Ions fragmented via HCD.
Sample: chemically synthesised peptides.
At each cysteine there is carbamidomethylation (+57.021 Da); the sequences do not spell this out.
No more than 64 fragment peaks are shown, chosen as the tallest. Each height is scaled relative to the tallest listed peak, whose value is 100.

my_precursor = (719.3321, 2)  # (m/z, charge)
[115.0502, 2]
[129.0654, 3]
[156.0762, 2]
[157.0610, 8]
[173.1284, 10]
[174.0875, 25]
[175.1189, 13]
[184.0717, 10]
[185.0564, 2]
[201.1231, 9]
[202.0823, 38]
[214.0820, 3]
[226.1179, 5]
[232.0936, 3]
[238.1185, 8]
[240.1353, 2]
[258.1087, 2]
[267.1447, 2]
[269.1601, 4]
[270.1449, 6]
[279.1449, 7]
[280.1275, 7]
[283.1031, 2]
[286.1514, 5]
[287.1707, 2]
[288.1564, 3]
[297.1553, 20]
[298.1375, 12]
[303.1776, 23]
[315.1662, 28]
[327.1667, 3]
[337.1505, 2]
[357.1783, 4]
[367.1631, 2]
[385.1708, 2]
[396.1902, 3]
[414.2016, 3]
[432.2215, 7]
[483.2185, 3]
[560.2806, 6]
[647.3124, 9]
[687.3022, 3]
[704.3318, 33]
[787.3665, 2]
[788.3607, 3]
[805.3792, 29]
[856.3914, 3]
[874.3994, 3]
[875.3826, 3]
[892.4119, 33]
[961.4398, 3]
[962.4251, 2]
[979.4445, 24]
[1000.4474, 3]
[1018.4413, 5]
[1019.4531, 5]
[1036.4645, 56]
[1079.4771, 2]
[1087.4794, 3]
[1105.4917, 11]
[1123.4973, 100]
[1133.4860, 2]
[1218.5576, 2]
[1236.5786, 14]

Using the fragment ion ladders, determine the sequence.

The neutral mass is 1436.650 Da for the 2+ precursor at m/z 719.3321.

Reading the y ions from the C-terminus, with water plus a proton (19.018) as the start:
y1 175.1189: +156.1011 = R
y2 303.1776: +128.0587 = Q
y3 432.2215: +129.0439 = E
y4 560.2806: +128.0591 = Q
y5 647.3124: +87.0318 = S
y6 704.3318: +57.0194 = G
y7 805.3792: +101.0474 = T
y8 892.4119: +87.0327 = S
y9 979.4445: +87.0326 = S
y10 1036.4645: +57.0200 = G
y11 1123.4973: +87.0328 = S
y12 1236.5786: +113.0813 = L/I
Step from the final y ion to the whole peptide (MH+): 201.08 = tentatively N + S, order unknown

b-ion ladder, read starting at the N-terminus, from a single proton (1.007):
b2 202.0823: +201.0750 = tentatively N + S, order unknown
b3 315.1662: +113.0839 = L/I

From these steps alone: (201.0750 Da)LSGSSTGSQEQR. Each L may be isoleucine.

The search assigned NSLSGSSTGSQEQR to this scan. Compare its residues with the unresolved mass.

NS accounts for the 201.0750 gap (calc. 201.075).
Peptide mass: 1436.649 Da (calculated).

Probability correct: 99%
Marked peaks: int. SL-CO (173.1284), a_2 (174.0875), y_1 (175.1189), b_2-H2O (184.0717), b_2-NH3 (185.0564), int. SL (201.1231), b_2 (202.0823), int. SGS-H2O (214.0820), int. SGS (232.0936), int. QE (258.1087), int. SLS-H2O (270.1449), y_2-NH3 (286.1514), a_3 (287.1707), int. SLS (288.1564), b_3-H2O (297.1553), b_3-NH3 (298.1375), y_2 (303.1776), b_3 (315.1662), b_4-NH3 (385.1708), y_3 (432.2215), y_4 (560.2806), y_5 (647.3124), y_6-NH3 (687.3022), y_6 (704.3318), y_7-H2O (787.3665), y_7-NH3 (788.3607), y_7 (805.3792), y_8-H2O (874.3994), y_8-NH3 (875.3826), y_8 (892.4119), y_9-H2O (961.4398), y_9-NH3 (962.4251), y_9 (979.4445), y_10 (1036.4645), y_11-H2O (1105.4917), y_11 (1123.4973), y_12 (1236.5786)